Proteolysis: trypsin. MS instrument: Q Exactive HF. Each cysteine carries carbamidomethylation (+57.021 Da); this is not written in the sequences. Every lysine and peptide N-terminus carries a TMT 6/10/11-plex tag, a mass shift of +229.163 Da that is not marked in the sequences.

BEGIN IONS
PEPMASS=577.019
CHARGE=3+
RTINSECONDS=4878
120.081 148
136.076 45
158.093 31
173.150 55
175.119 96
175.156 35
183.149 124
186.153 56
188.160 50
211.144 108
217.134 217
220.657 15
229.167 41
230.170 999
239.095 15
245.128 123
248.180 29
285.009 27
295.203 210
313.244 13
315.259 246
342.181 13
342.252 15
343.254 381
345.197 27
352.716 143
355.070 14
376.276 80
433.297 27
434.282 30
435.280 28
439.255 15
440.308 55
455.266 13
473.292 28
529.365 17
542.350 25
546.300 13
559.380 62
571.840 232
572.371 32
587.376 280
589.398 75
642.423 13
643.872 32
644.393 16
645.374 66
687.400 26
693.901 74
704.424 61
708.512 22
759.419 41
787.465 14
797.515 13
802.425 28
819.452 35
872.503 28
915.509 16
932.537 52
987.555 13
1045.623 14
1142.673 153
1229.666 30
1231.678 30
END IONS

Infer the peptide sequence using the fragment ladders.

A neutral mass of 1728.035 Da follows from the precursor at m/z 577.019 with charge 3+.

In the y series, reading runs from the C-terminus and begins at water plus a proton (19.018):
y1 175.119: +156.101 = R
y3 589.398: +414.279 = a gap consistent with G + K(+229.16)
y4 704.424: +115.026 = D
y5 819.452: +115.028 = D
y6 932.537: +113.085 = L/I
y7 1045.623: +113.086 = L/I
y8 1142.673: +97.050 = P
Final y -> MH+: 586.37 = an open gap

b ladder as read from the N-terminus, with a proton (1.007) as the base:
b1 343.254: +342.247 = L/I with the terminal +229.16
b2 440.308: +97.054 = P
b3 587.376: +147.068 = F
b5 797.515: +210.139 = a gap consistent with L/I + P

Together the steps give LPFPLLDD<gap 414.279>R, with each open stretch written as its mass. Read L as L or I.

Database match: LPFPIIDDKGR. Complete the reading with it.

- K[+229.1629]G: calculated 414.279, observed 414.279
The whole peptide comes to 1728.034 Da, against 1728.035 measured.

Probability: 99%
Peak labels: [(175.12, "y_1+"), (589.40, "y_3+"), (295.20, "y_3++"), (704.42, "y_4+"), (352.72, "y_4++"), (819.45, "y_5+"), (932.54, "y_6+"), (1045.62, "y_7+"), (1142.67, "y_8+"), (571.84, "y_8++"), (645.37, "y_9++"), (693.90, "y_10++"), (343.25, "b_1+"), (440.31, "b_2+"), (587.38, "b_3+"), (797.52, "b_5+"), (158.09, "y_1-NH3+"), (572.37, "y_3-NH3+"), (687.40, "y_4-NH3+"), (802.43, "y_5-NH3+"), (915.51, "y_6-NH3+"), (315.26, "a_1+"), (559.38, "a_3+"), (183.15, "internal-PI-CO"), (211.14, "internal-PI"), (217.13, "internal-PF-CO"), (245.13, "internal-PF"), (342.18, "internal-PFP"), (439.26, "internal-PIID"), (455.27, "internal-PFPI"), (473.29, "internal-DK"), (120.08, "imm F"), (230.17, "intact tag")]